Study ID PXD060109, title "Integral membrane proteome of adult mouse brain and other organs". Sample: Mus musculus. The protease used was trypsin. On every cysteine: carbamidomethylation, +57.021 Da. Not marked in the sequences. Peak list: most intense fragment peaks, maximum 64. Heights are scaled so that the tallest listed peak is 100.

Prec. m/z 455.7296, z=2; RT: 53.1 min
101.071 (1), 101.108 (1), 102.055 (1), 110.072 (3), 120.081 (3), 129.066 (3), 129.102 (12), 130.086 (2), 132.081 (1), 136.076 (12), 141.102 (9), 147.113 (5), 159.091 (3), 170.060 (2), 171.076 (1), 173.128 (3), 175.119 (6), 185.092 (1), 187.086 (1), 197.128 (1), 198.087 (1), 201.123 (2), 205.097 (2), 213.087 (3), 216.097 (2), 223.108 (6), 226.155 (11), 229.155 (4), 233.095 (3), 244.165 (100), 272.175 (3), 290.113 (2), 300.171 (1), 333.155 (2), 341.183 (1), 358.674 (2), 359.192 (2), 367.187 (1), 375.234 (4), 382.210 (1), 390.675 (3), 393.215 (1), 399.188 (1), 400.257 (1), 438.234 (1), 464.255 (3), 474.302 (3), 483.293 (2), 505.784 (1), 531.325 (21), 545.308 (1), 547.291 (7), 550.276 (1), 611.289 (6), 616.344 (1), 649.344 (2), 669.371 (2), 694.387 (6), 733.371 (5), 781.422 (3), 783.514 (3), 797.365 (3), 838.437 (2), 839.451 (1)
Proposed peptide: IWM[Oxidation]AM[Oxidation]VK
Probability: 0.90
Formula: C41H67N9O10S2
Calculated monoisotopic mass: 909.4452 Da
Error: -0.6 ppm
Intensity explained: 21%
Cleavages seen: 5 of 6
Source protein: Carnitine O-palmitoyltransferase 1, liver isoform (Cpt1a, P97742)
Precursor neutral mass: 909.445 Da
Stretches of unproven order: M5-V6
Labelled peaks:
m/z 101.108: imm K
m/z 129.102: y1-18
m/z 130.086: y1-17
m/z 147.113: y1
m/z 159.091: imm W
m/z 229.155: y2-17
m/z 272.175: a2
m/z 300.171: b2
m/z 367.187: y6-64^2
m/z 390.675: y6-17^2
m/z 393.215: y3
m/z 399.188: y6^2
m/z 400.257: y4-64
m/z 464.255: y4
m/z 547.291: y5-64
m/z 611.289: y5
m/z 733.371: y6-64
m/z 797.365: y6
Likely interfering peptide: AGSYGVSIR/2 at m/z 455.24, with b2 129.066, y1 175.119, b3 216.097, y3 375.234, y4 474.302, y5 531.325, y6 694.387, y7 781.422, y8 838.437